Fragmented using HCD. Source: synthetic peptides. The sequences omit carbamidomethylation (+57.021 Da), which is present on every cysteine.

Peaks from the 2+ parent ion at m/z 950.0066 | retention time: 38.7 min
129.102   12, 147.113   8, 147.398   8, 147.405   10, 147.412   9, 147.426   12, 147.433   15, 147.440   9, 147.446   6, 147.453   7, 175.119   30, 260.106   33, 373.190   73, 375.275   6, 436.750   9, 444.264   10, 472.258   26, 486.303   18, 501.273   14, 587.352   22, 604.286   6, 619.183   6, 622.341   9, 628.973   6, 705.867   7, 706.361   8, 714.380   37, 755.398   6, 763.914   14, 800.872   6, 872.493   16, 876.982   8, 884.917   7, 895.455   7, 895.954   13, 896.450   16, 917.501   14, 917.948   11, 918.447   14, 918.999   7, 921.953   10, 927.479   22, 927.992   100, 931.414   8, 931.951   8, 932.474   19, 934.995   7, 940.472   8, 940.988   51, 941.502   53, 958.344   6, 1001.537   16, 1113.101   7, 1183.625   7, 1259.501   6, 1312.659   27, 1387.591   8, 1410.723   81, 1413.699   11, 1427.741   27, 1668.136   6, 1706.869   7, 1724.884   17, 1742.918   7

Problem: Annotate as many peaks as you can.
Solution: {"y1 +R": 175.119, "y4 +PLT": 486.303, "y5 +T": 587.352, "y7 +RE": 872.493, "y8 +E": 1001.537, "y8^2": 501.273, "y10^2 +IE": 622.341, "y12 +PS": 1427.741, "y12^2": 714.380, "y13^2 +V": 763.914, "b2 +MQ": 260.106, "b3 +L": 373.190, "b4 +V": 472.258, "b10": 1183.625, "b11 +E": 1312.659, "b12 +T": 1413.699, "b15 +PLT": 1724.884, "y12-17": 1410.723, "y12-17^2": 705.867, "y13-17^2": 755.398, "b15-18": 1706.869, "a4": 444.264, "prec-18^2": 940.988, "prec-17^2": 941.502}

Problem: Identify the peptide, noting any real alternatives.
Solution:
1. MQLVPSIEERETPLTR (very strong)

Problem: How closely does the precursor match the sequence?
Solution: We calculate m/z 950.0039, so the error is +2.9 ppm.

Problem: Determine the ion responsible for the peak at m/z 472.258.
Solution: The ion at m/z 472.258 is b4, corresponding to the first 4 residues (MQLV), charge 1+.